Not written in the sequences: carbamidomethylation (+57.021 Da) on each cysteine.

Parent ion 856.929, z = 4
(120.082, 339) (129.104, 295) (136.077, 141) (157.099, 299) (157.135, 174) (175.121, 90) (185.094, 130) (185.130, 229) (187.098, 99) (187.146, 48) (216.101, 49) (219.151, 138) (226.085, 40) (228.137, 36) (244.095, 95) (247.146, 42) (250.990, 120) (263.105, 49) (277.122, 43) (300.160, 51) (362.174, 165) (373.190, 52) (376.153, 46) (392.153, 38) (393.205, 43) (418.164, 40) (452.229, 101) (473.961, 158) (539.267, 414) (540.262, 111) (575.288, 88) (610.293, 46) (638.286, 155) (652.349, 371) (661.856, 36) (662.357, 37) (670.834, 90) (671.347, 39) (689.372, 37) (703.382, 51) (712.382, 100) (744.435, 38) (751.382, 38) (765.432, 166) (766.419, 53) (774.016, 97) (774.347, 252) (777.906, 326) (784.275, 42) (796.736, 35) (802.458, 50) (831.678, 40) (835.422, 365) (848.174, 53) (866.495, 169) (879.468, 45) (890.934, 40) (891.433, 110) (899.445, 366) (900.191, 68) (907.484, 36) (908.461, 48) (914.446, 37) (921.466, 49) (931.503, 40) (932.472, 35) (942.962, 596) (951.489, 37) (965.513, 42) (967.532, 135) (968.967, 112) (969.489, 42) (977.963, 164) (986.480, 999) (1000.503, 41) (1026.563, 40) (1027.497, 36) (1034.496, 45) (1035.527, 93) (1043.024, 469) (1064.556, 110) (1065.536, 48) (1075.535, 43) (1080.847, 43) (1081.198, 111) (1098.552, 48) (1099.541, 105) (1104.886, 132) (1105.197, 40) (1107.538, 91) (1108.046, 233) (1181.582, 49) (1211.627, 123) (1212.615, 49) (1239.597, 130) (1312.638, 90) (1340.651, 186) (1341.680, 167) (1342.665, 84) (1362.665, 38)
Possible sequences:
#1 IAENFKVFDFELSSQDMTTLLSYNRNWR (confidence 99%)
Modifications: none
Calculated mass: 3423.6558 Da
Protein: Aldo-keto reductase family 1 member B1 (AKR1B1, P15121)
Position in protein: 270-297
Species: Homo sapiens
Matched peaks:
986.480  y16++
942.962  y15++
1043.024  y17++
899.445  y14++
835.422  y13++
120.082  Imm-F
777.906  y12++
1108.046  y18++ 13C
185.130  b2
1340.651  b11
157.135  a2
362.174  internal VFD
977.963  y16-NH3++
136.077  Imm-Y
219.151  internal VF-CO
1211.627  b10
1064.556  b9
891.433  y6-NH3
712.382  y11++
244.095  internal EN
1107.538  y18++
175.121  y1
670.834  b11++
575.288  b5
373.190  y5++
703.382  b6
802.458  b7
263.105  internal FD
216.101  internal SQ
1098.552  y18-H2O++
908.461  y6
1034.496  y17-NH3++
277.122  internal FE
1080.847  y26+++
247.146  internal VF
931.503  b8-H2O
226.085  internal EN-H2O
890.934  y14-NH3++
418.164  internal SSQD
662.357  y10++ 13C
661.856  y10++

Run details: The biological material was derived from Homo sapiens. Digestion enzyme: trypsin. Fragmentation: HCD.